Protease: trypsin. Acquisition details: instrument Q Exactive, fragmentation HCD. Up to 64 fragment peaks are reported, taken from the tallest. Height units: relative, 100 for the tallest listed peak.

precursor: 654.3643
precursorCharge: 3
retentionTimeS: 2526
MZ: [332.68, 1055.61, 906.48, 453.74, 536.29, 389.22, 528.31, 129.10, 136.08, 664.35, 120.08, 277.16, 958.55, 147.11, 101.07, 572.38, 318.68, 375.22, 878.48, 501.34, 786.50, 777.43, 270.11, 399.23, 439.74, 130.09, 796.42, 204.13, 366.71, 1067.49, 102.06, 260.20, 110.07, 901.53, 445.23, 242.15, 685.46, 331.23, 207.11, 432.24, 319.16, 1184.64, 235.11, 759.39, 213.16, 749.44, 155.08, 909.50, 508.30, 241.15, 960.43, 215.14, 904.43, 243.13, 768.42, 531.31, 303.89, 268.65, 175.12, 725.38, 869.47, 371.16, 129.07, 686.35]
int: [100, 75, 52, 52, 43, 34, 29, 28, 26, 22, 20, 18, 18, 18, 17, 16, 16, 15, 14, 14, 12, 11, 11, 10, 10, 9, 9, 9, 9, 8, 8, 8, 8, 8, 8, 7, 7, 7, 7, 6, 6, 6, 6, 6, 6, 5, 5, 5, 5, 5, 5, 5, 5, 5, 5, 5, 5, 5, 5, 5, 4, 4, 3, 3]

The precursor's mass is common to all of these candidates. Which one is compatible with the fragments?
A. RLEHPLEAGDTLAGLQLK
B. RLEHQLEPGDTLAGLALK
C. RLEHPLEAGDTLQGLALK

Best fit: B

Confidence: very strong
Assignments: 147.11 y1, 260.20 y2, 331.23 y3, 501.34 y5, 572.38 y6, 685.46 y7, 786.50 y8, 901.53 y9, 958.55 y10, 1055.61 y11, 528.31 y11^2, 1184.64 y12, 399.23 b3, 536.29 b4, 268.65 b4^2, 664.35 b5, 332.68 b5^2, 777.43 b6, 389.22 b6^2, 906.48 b7, 453.74 b7^2, 759.39 b14^2, 129.10 y1-H2O, 130.09 y1-NH3, 445.23 b7-NH3^2, 686.35 b12-H2O^2, 508.30 a4, 749.44 a6, 878.48 a7, 129.07 AG internal, 155.08 PG internal, 215.14 TL internal, 242.15 QL internal, 243.13 LE internal, 270.11 PGD internal, 371.16 PGDT internal, 101.07 Q immonium, 102.06 E immonium, 110.07 H immonium